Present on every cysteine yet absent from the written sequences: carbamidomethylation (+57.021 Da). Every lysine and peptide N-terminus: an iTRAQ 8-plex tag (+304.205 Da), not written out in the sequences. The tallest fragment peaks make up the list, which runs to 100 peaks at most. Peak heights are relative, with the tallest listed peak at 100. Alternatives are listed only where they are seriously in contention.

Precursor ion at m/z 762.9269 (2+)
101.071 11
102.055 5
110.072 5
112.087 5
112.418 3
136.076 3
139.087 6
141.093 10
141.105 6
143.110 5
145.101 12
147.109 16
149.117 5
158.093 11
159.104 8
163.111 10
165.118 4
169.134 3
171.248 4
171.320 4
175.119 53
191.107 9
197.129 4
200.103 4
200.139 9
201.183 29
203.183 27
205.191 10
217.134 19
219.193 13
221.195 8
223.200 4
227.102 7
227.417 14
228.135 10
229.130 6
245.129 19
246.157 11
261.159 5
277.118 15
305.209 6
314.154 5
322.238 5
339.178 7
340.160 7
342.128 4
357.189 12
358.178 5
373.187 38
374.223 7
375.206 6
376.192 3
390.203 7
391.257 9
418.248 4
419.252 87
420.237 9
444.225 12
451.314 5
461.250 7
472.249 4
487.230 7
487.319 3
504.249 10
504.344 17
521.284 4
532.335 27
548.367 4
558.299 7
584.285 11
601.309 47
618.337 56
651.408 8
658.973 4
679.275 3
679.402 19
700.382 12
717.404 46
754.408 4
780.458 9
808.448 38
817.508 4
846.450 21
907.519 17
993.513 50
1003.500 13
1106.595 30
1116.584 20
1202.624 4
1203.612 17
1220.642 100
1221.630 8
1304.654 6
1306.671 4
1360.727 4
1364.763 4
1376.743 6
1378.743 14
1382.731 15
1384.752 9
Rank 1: NIFEVPFQAR
Estimated probability: 0.99
Also possible: none
Formula: C64[13C]7H109N18[15N]O18
Calculated mass: 1523.8403 Da
Precursor error: -0.7 ppm
Matched intensity: 56%
Cleavages seen: 8 of 9
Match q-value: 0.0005
Neutral mass: 1523.839 Da
Residues the ladder does not order: F7-Q8
Peak identities:
- y1, 175.119
- y2, 246.157
- y4, 521.284
- y5, 618.337
- y6, 717.404
- y7, 846.450
- y8, 993.513
- y9, 1106.595
- b1, 419.252
- b2, 532.335
- b3, 679.402
- b4, 808.448
- b5, 907.519
- y1-NH3, 158.093
- y2-NH3, 229.130
- y3-NH3, 357.189
- y4-NH3, 504.249
- y5-NH3, 601.309
- y6-NH3, 700.382
- a1, 391.257
- a2, 504.344
- a3, 651.408
- a4, 780.458
- precursor-NH3²⁺, 754.408
- int. VP-CO, 169.134
- int. VP, 197.129
- int. QA, 200.103
- int. PF-CO, 217.134
- int. PF, 245.129
- int. IF, 261.159
- int. FE, 277.118
- int. PFQ, 373.187
- int. IFE, 390.203
- int. PFQA, 444.225
- Q immonium, 101.071
- E immonium, 102.055
- R-NH3 immonium, 112.087

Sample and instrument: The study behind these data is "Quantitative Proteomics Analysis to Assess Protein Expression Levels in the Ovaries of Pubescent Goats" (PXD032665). Organism of origin: Capra hircus. Sample conditions: strain: Anhui white goat; material: ovary; itraq mix: prepubertal and pubertal ovaries. Digestion: trypsin. The peptides were measured on Q Exactive HF.